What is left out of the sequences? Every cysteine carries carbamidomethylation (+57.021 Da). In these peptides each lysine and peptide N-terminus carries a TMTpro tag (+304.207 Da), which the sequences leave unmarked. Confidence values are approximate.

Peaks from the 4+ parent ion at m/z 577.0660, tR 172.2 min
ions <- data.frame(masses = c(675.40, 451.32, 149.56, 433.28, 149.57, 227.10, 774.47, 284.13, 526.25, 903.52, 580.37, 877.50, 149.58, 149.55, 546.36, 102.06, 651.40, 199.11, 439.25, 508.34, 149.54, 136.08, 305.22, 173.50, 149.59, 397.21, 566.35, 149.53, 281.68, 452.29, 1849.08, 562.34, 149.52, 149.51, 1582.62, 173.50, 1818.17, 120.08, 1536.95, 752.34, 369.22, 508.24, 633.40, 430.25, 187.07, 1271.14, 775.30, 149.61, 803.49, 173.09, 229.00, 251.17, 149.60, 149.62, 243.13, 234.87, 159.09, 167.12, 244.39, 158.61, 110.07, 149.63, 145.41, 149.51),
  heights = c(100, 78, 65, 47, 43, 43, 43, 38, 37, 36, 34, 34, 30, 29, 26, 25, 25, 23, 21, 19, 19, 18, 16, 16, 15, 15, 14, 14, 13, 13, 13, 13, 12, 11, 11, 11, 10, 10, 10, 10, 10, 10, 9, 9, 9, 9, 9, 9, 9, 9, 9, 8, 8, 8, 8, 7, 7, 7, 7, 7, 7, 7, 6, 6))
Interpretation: QLEVEPEGLEPEAEK (prob. 0.99)
Error: +0.1 ppm
Intensity explained: 48%
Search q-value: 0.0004
From protein: Lon protease homolog, mitochondrial (Lonp1, Q8CGK3)
Species: Mus musculus
Measured neutral mass: 2304.235 Da
Stretches of unproven order: P6-E10, P11-E12
Marked peaks: b3 at 675.40; y1 at 451.32; b1 at 433.28; b4 at 774.47; PEG internal at 284.13; PEGLE internal at 526.25; b5 at 903.52; y2 at 580.37; y5 at 877.50; b2 at 546.36; Imm-E at 102.06; y3 at 651.40; y5 2+ at 439.25; whole tag at 305.22; PEGL internal at 397.21; y2-H2O 2+ at 281.68; y3-H2O at 633.40; y5-H2O 2+ at 430.25

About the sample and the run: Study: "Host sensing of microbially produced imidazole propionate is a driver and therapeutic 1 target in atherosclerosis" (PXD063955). Sample organism: Mus musculus. Protein digestion was performed with trypsin. MS instrument: Orbitrap Fusion | fragmentation: HCD.